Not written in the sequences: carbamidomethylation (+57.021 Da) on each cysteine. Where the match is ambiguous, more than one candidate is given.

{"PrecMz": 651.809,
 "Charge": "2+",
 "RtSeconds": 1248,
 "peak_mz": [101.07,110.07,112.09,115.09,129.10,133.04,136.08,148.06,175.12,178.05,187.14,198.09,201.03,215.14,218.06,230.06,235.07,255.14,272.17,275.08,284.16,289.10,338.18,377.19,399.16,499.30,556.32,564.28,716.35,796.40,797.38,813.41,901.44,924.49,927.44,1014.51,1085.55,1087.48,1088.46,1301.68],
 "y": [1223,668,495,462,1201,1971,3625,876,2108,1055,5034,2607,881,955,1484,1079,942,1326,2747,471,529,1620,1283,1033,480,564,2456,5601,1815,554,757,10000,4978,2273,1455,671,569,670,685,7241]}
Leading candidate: GCALSPTSQEPR (90%)
Mods: only the fixed ones
Monoisotopic mass: 1301.6034 Da
Protein: Opioid growth factor receptor (Ogfr, Q99PG2)
Position in protein: 399-410
Protein's organism: Mus musculus
Neutral mass: 1301.603 Da
Termini: one end was not made by the enzyme
Annotated peaks:
175.12 y1
272.17 y2
901.44 y8
1014.51 y9
1085.55 y10
218.06 b2
289.10 b3
255.14 y2-NH3
796.40 y7-H2O
797.38 y7-NH3
101.07 imm(Q)
112.09 imm(R-NH3)
133.04 imm(C(cam))

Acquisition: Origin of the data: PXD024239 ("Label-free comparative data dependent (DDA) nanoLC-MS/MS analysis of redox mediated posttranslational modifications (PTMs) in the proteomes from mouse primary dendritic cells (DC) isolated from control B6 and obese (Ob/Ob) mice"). Derived from Mus musculus. The peptides come from proteins digested with trypsin. The instrument was Q Exactive HF.